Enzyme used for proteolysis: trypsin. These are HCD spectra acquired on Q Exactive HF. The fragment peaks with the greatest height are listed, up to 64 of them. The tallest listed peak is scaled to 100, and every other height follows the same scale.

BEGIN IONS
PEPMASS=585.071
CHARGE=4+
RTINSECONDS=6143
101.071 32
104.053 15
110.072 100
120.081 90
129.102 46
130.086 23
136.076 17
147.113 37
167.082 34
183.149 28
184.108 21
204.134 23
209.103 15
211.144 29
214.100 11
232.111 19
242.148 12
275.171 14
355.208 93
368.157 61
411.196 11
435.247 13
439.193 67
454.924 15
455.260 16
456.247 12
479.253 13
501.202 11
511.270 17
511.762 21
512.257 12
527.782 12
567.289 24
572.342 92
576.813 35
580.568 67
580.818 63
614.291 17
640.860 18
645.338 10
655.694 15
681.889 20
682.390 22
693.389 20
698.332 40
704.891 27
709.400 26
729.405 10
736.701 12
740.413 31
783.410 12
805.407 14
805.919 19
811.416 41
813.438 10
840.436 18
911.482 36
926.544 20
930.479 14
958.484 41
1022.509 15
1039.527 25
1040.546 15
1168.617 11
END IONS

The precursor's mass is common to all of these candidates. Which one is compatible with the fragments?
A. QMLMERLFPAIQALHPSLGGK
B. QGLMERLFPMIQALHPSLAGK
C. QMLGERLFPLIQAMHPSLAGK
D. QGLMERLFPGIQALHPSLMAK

(C)
Matched b and y ions: 4 for A, 8 for B, 15 for C and 4 for D.

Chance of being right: 0.99
Ion assignments:
* 101.071 = a1
* 104.053 = immonium M
* 110.072 = immonium H
* 120.081 = immonium F
* 129.102 = y1-H2O
* 130.086 = y1-NH3
* 147.113 = y1
* 183.149 = int. PL-CO
* 204.134 = y2
* 211.144 = int. PL
* 232.111 = a2
* 242.148 = int. IQ
* 275.171 = y3
* 355.208 = y7 2+
* 454.924 = y13 3+
* 455.260 = y13 3+ isotope
* 456.247 = y9 2+
* 479.253 = b8-H2O 2+
* 511.270 = y10-H2O 2+
* 511.762 = y10-NH3 2+
* 527.782 = b9-H2O 2+
* 572.342 = y6
* 576.813 = y11 2+
* 580.568 = precursor-H2O 4+
* 580.818 = precursor-NH3 4+
* 640.860 = b11-H2O 2+
* 655.694 = y18 3+
* 681.889 = y13 2+
* 682.390 = y13 2+ isotope
* 693.389 = y19 3+
* 698.332 = b6-NH3
* 704.891 = b12-H2O 2+
* 709.400 = y7
* 740.413 = b13-H2O 2+
* 805.919 = b14-H2O 2+
* 811.416 = b7-NH3
* 840.436 = y8
* 911.482 = y9
* 958.484 = b8-NH3
* 1022.509 = y10-NH3
* 1039.527 = y10
* 1168.617 = b10-NH3